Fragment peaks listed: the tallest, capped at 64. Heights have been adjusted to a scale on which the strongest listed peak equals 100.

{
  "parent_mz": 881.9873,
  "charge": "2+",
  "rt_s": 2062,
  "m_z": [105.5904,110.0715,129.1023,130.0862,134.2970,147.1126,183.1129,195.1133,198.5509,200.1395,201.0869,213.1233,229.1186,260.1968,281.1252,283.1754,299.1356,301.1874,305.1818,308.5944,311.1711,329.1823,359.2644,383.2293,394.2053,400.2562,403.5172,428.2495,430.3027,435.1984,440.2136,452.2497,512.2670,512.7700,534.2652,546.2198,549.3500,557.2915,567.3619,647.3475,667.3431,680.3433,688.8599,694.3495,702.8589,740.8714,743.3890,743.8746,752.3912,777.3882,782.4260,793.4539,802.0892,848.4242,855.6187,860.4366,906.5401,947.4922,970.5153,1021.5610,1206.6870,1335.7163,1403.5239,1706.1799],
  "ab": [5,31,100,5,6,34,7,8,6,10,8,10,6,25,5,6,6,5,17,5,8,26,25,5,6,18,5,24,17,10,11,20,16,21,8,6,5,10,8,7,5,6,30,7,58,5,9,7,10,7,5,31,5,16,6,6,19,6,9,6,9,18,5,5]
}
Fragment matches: {"y1": 147.1126, "y2": 260.1968, "y3": 359.2644, "y4": 430.3027, "y5": 567.3619, "y7": 793.4539, "y8": 906.5401, "y9": 1021.5610, "y11": 1206.6870, "y12": 1335.7163, "y14 2+": 782.4260, "b2": 200.1395, "b3": 329.1823, "b4": 428.2495, "b5": 557.2915, "b9": 970.5153, "b12 2+": 667.3431, "b13 2+": 702.8589, "b14 2+": 752.3912, "y1-H2O": 129.1023, "y1-NH3": 130.0862, "b2-NH3": 183.1129, "b3-H2O": 311.1711, "b13-NH3 2+": 694.3495, "b14-H2O 2+": 743.3890, "b14-NH3 2+": 743.8746, "a3": 301.1874, "a4": 400.2562, "int. AE": 201.0869, "int. EV": 229.1186, "int. PEHA": 435.1984, "int. PEHAV": 534.2652, "int. PEHAVL": 647.3475, "imm. H": 110.0715}
First choice: KAEVEGKDLPEHAVLK (99%)
Modified residues: none | Molecular formula: C78H131N21O25 | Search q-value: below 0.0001 | Source protein: Heterogeneous nuclear ribonucleoprotein U (Hnrnpu, Q8VEK3) | Organism: Mus musculus | Residues the ladder does not order: K1-A2, G6-K7, P10-E11

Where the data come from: This sample is of Mus musculus origin. Experimental condition: fraction: SAX fraction pH 11. Proteolysis: trypsin. Which fragmentation method? HCD.